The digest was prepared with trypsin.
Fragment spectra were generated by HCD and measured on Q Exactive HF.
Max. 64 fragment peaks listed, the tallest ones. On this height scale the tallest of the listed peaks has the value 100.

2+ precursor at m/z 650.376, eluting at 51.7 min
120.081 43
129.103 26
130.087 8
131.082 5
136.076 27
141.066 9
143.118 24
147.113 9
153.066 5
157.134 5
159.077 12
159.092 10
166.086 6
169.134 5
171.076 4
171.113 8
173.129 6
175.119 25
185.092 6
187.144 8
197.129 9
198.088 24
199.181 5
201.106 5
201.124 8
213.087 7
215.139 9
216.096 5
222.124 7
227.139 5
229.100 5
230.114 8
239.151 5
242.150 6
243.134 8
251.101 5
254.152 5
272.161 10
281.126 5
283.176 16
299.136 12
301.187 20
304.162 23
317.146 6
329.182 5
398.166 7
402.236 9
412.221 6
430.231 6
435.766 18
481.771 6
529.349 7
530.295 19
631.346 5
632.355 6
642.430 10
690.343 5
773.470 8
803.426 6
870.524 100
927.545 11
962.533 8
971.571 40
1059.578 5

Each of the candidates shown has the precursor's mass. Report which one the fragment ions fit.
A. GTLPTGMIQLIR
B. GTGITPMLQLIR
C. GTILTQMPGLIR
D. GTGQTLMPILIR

B, which is GTGITPMLQLIR. Totals of matched b and y ions: 6 for A, 11 for B, 3 for C and 3 for D.

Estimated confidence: confident, 99%
Ion assignments:
* 131.08 = a2+
* 141.07 = b2-H2O+
* 159.08 = b2+
* 175.12 = y1+
* 198.09 = b3-H2O+
* 216.10 = b3+
* 254.15 = internal TGI-H2O
* 272.16 = internal TGI
* 301.19 = a4+
* 329.18 = b4+
* 402.24 = a5+
* 412.22 = b5-H2O+
* 430.23 = b5+
* 435.77 = y7++
* 529.35 = y4+
* 642.43 = y5+
* 773.47 = y6+
* 870.52 = y7+
* 971.57 = y8+